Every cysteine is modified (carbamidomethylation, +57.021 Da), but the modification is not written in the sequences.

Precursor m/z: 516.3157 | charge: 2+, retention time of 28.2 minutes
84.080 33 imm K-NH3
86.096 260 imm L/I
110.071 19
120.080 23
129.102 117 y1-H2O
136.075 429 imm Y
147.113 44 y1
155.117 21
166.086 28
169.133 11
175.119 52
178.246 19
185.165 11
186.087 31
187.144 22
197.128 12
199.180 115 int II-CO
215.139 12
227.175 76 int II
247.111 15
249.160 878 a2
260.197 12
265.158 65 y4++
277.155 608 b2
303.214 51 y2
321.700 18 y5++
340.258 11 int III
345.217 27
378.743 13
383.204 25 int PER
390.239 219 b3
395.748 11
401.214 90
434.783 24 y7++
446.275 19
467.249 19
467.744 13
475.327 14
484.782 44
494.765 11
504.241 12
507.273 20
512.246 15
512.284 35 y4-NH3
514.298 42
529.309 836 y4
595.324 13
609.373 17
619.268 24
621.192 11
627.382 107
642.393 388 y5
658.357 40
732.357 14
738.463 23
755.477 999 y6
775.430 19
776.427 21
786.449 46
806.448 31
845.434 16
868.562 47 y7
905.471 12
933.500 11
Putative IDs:
  YIIIPERK 99%
Formula: C49H82N12O12
Calculated mass: 1030.6175 Da
Share of listed intensity explained: 83%
Organism: Prevotella intermedia
Precursor neutral mass: 1030.617 Da

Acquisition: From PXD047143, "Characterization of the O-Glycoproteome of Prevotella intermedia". Taxon: Prevotella intermedia ATCC 25611 = DSM 20706. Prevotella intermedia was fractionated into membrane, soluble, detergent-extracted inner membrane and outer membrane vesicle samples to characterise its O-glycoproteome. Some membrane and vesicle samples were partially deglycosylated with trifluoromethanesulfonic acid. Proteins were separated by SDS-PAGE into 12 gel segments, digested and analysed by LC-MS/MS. Sample conditions: strain: ATCC 25611. The enzyme used for digestion was trypsin. Acquisition instrument: Orbitrap Fusion Lumos.